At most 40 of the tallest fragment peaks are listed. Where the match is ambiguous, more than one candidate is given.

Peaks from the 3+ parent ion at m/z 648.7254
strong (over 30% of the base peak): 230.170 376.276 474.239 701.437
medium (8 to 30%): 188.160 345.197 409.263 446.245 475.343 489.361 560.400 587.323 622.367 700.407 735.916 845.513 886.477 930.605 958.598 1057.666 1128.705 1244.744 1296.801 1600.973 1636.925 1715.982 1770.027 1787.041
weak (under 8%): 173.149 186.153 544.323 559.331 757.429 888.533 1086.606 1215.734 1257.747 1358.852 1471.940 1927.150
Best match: (+229.16)-DELLGEK(+229.16)PEVK(+229.16) - high
Formula: C79[13C]12H153N16[15N]3O26
Mass error: -0.2 ppm
Matched intensity: 52%
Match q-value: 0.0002
Protein: Nuclear factor 1 C-type (NFIC, P08651)
Stretches of unproven order: P8-E9
Matched peaks: [(230.170, "cleaved tag"), (345.197, "b_1+"), (376.276, "y_1+"), (446.245, "a_2+"), (474.239, "b_2+"), (475.343, "y_2+"), (559.331, "a_3+"), (587.323, "b_3+"), (622.367, "b_7++"), (700.407, "b_4+"), (701.437, "y_4+"), (757.429, "b_5+"), (886.477, "b_6+")]

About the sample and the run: Species: Homo sapiens. Sample details: material: secretome (cell culture supernatant). The peptides result from digestion with trypsin. The spectra were recorded on Q Exactive.